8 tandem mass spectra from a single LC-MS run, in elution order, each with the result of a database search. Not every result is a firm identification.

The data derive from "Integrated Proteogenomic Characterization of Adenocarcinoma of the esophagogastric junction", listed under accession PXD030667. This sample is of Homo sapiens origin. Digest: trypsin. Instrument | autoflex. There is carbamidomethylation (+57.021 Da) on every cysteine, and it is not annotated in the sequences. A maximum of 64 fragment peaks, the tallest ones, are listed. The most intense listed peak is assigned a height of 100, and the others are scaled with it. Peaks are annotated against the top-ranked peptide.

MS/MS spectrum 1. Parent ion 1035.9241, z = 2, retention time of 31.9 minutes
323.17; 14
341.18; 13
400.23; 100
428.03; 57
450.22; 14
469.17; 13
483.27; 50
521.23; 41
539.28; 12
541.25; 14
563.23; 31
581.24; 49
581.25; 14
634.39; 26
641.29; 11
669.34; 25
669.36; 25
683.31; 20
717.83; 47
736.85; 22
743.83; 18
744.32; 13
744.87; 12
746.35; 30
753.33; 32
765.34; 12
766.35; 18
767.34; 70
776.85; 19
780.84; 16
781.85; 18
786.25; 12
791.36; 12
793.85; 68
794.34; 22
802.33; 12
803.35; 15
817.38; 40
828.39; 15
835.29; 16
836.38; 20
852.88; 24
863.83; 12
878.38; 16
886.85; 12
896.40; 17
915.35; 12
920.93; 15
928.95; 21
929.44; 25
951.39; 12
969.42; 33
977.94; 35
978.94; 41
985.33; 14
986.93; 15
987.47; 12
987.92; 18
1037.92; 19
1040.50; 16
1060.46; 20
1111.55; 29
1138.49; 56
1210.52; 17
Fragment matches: 400.23 (y3), 767.34 (y6), 1138.49 (y9), 717.83 (y12²⁺), 483.27 (y4-H3PO4), 563.23 (y4-H2O), 878.38 (y7-NH3), 1040.50 (y9-H3PO4), 1111.55 (y10-H3PO4), 986.93 (precursor-H3PO4²⁺), 469.17 (SITS(+79.97) internal)
Match: (-17.03)-QGSITS(+79.97)PQANEQSVT(+79.97)PQR
Confidence: 40%
Next best: (-17.03)-QGSIT(+79.97)SPQANEQSVT(+79.97)PQR, probability 35%; (-17.03)-QGS(+79.97)ITSPQANEQSVT(+79.97)PQR, probability 15%

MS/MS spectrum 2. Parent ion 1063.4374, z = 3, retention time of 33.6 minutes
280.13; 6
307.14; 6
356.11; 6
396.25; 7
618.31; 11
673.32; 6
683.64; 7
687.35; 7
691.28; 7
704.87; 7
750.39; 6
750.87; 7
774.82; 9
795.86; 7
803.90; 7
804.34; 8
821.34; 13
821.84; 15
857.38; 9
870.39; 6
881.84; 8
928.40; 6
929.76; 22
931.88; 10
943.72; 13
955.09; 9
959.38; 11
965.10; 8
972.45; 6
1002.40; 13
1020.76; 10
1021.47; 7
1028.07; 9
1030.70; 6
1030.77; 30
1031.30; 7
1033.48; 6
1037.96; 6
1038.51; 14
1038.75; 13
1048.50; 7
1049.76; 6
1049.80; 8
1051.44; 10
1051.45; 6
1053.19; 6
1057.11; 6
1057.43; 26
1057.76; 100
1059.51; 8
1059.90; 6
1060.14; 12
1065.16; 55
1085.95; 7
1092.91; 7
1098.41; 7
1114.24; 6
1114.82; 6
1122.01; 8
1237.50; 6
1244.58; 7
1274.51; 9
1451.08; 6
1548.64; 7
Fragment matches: 1085.95 (y18²⁺), 943.72 (y24³⁺), 1548.64 (b13), 774.82 (b13²⁺), 1451.08 (b25²⁺), 1237.50 (b22-H3PO4²⁺), 1030.77 (precursor-H3PO4³⁺), 1057.43 (precursor-H2O³⁺), 1057.76 (precursor-NH3³⁺)
Match: ETEGEEQSQYMHVGSCQHLS(+79.97)SSAEELR
Confidence: 25%
Next best: ETEGEEQSQYMHVGSCQHLSS(+79.97)SAEELR, probability 15%; ETEGEEQSQYMHVGSCQHLSSS(+79.97)AEELR, probability 10%; ETEGEEQSQYMHVGS(+79.97)CQHLSSSAEELR, probability 10%

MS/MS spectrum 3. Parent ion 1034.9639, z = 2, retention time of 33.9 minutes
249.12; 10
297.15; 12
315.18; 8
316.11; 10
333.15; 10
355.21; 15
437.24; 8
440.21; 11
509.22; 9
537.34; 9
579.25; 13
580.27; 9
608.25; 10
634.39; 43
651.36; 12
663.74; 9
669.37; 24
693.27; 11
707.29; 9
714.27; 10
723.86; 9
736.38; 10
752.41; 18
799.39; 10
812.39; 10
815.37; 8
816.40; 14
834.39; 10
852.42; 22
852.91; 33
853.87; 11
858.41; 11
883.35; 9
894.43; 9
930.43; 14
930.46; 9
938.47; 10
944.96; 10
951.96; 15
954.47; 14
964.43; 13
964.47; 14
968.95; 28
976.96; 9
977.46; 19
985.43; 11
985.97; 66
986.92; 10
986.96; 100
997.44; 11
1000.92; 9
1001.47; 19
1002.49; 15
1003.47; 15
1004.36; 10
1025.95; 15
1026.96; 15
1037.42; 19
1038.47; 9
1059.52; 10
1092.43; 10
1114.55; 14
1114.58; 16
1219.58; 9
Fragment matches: 355.21 (y3), 669.37 (y7), 816.40 (y8), 930.46 (y9), 1001.47 (y10), 1114.58 (y11), 852.42 (y17²⁺), 651.36 (y7-H2O), 752.41 (y8-CH4SO), 799.39 (y8-NH3), 815.37 (y16-NH3²⁺), 894.43 (y18-NH3²⁺), 985.97 (precursor-H3PO4²⁺), 1025.95 (precursor-H2O²⁺), 852.91 (y17²⁺ M+1)
Match: S(+79.97)PTGPSNSFLANM(+15.99)GGTVAHK
Confidence: 85%
Theoretical neutral mass: 2067.9085 Da
Precursor mass error: +2.3 ppm

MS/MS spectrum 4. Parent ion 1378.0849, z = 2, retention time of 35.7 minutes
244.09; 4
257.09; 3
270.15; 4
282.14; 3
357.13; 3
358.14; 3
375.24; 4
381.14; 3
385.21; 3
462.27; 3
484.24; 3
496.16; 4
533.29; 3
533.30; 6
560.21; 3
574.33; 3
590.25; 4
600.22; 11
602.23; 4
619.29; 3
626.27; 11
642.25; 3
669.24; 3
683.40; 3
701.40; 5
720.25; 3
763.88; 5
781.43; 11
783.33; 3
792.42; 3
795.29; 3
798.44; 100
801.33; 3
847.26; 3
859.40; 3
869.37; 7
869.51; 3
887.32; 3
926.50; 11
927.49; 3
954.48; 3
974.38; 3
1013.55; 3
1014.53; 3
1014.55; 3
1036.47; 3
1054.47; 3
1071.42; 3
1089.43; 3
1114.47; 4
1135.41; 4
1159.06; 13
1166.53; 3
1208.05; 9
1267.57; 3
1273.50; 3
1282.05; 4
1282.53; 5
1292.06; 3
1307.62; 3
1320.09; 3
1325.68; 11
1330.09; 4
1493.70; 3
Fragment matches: 375.24 (y3), 462.27 (y4), 533.30 (y5), 701.40 (y7), 798.44 (y8), 926.50 (y9), 1013.55 (y10), 1325.68 (y13), 244.09 (b2), 600.22 (b6), 1135.41 (b11), 781.43 (y8-NH3), 496.16 (b5-NH3), 669.24 (b7-H2O), 869.37 (b9-H3PO4), 1014.55 (y10 M+1)
Match: DQPDGSSLS(+79.97)PAQS(+79.97)PSQSQPPAASSLR
Confidence: 65%
Next best: DQPDGSS(+79.97)LSPAQS(+79.97)PSQSQPPAASSLR, probability 20%

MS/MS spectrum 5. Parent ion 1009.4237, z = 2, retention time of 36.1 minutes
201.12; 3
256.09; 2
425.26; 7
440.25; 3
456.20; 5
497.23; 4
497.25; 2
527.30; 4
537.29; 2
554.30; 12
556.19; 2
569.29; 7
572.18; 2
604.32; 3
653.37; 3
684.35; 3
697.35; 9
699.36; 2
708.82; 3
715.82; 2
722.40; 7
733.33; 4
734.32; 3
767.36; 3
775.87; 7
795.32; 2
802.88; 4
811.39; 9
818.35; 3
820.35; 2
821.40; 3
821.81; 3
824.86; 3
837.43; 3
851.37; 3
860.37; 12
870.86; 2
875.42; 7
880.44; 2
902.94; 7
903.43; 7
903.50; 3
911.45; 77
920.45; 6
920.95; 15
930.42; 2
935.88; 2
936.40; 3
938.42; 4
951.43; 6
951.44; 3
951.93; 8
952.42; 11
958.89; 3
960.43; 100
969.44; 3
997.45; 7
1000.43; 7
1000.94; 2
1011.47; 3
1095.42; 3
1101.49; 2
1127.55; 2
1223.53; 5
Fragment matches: 425.26 (y3), 554.30 (y4), 653.37 (y5), 820.35 (y6), 1095.42 (y8), 1223.53 (y9), 958.89 (y15²⁺), 201.12 (b2), 795.32 (b7), 722.40 (y6-H3PO4), 837.43 (y7-H3PO4), 997.45 (y8-H3PO4), 824.86 (y13-H3PO4²⁺), 860.37 (y14-H3PO4²⁺), 456.20 (b5-H3PO4), 569.29 (b6-H3PO4), 697.35 (b7-H3PO4), 960.43 (precursor-H3PO4²⁺), 1000.43 (precursor-H2O²⁺)
Match: TVAS(+79.97)DLQKCDS(+79.97)VEHLR
Confidence: 99%
Theoretical neutral mass: 2016.8377 Da
Precursor mass error: -2.4 ppm
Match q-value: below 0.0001

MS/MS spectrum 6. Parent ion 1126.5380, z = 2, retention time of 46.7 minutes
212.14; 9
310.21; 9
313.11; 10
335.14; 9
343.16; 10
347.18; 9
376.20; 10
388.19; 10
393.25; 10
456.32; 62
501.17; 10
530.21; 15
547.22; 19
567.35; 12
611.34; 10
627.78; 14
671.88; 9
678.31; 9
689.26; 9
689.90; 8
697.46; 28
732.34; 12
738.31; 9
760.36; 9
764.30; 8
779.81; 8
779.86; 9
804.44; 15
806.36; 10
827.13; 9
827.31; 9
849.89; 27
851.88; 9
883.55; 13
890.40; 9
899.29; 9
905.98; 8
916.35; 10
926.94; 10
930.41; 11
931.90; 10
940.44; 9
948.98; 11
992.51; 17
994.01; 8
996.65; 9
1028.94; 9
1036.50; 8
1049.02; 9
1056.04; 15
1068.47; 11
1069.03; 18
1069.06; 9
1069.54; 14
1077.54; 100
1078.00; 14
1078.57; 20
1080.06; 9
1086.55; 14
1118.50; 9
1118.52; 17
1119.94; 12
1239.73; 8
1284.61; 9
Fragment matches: 456.32 (y4), 697.46 (y6), 883.55 (y8), 996.65 (y9), 1239.73 (y11), 804.44 (y15²⁺), 948.98 (y18²⁺), 992.51 (y19²⁺), 567.35 (y5-NH3), 547.22 (b6-H3PO4), 849.89 (b17-H3PO4²⁺), 1077.54 (precursor-H3PO4²⁺)
Match: S(+79.97)TSSAMSGSHQDLSVIQPIVK
Confidence: 85%
Theoretical neutral mass: 2251.0556 Da
Precursor mass error: +2.6 ppm
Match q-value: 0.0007

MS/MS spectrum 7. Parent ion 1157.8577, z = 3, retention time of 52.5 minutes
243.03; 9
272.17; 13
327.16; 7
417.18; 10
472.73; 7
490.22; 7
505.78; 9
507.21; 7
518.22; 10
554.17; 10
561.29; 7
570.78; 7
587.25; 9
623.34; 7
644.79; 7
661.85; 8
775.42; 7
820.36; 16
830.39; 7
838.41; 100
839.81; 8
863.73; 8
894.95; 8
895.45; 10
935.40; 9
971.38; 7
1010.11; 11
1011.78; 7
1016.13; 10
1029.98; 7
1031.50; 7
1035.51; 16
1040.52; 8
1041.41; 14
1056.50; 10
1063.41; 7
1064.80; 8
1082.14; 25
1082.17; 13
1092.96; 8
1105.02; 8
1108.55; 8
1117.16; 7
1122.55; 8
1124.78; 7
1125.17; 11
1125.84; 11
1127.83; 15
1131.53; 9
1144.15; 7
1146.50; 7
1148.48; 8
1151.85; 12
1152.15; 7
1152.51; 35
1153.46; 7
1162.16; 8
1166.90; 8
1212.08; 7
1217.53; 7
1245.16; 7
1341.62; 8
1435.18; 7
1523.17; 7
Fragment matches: 272.17 (y2), 838.41 (y14²⁺), 894.95 (y15²⁺), 1031.50 (y17²⁺), 1105.02 (y18²⁺), 1212.08 (y20²⁺), 417.18 (b4), 518.22 (b5), 820.36 (b8), 1148.48 (b11), 587.25 (b6-H2O), 1151.85 (precursor-H2O³⁺), 895.45 (y15²⁺ M+1)
Match: VEMGTSSQNDVDM(+15.99)SWIPQETLNQINKAS(+79.97)PR
Confidence: 85%
Theoretical neutral mass: 3470.5484 Da
Precursor mass error: +0.8 ppm

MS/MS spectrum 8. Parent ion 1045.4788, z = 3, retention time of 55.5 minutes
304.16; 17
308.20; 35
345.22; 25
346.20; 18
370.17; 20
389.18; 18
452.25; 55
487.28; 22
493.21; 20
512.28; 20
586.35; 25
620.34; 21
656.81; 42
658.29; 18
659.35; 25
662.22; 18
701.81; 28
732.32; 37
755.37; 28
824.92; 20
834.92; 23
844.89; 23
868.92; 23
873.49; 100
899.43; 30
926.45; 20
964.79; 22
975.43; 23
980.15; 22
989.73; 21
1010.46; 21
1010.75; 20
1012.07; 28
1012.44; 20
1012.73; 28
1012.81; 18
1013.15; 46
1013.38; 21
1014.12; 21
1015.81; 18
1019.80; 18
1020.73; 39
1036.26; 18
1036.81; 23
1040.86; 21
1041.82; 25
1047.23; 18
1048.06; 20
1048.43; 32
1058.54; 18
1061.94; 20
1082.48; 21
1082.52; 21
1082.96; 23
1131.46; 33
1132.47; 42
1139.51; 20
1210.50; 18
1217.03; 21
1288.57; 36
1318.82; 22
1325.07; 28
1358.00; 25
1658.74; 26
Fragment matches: 487.28 (y5), 586.35 (y6), 1082.96 (y19²⁺), 1131.46 (y20²⁺), 452.25 (b5), 620.34 (b7), 873.49 (b10), 1082.48 (y20-H3PO4²⁺), 659.35 (b8-H2O), 1012.81 (precursor-H3PO4³⁺), 1013.15 (precursor-H3PO4³⁺ M+1)
Match: GSPPLPAGPVPSQDITLS(+79.97)S(+79.97)EEEAEVAAPTK
Confidence: 30%
Next best: GSPPLPAGPVPSQDIT(+79.97)LSS(+79.97)EEEAEVAAPTK, probability 15%; GSPPLPAGPVPSQDIT(+79.97)LS(+79.97)SEEEAEVAAPTK, probability 10%